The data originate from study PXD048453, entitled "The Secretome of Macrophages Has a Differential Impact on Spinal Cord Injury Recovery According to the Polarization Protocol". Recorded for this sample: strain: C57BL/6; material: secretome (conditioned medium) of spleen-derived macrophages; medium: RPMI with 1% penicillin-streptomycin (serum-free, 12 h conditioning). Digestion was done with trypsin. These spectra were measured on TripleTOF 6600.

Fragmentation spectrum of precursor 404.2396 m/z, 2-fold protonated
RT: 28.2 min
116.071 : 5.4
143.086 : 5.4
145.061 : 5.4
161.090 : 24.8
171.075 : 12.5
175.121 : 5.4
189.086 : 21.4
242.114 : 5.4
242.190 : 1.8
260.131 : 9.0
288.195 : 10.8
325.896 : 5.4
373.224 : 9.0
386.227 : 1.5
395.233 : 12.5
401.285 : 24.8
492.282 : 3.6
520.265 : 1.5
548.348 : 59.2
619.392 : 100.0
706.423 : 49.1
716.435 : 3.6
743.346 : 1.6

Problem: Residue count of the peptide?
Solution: 7 amino acid residues.

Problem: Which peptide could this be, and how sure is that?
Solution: TSAFILR (99%)

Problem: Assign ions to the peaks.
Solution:
- 161.09: a(2)
- 171.08: b(2)-H2O
- 175.12: y(1)
- 189.09: b(2)
- 242.11: b(3)-H2O
- 260.13: b(3)
- 288.20: y(2)
- 395.23: parent-H2O^2+
- 401.29: y(3)
- 492.28: a(5)
- 520.27: b(5)
- 548.35: y(4)
- 619.39: y(5)
- 706.42: y(6)

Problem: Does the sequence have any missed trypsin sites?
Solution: Count: 0.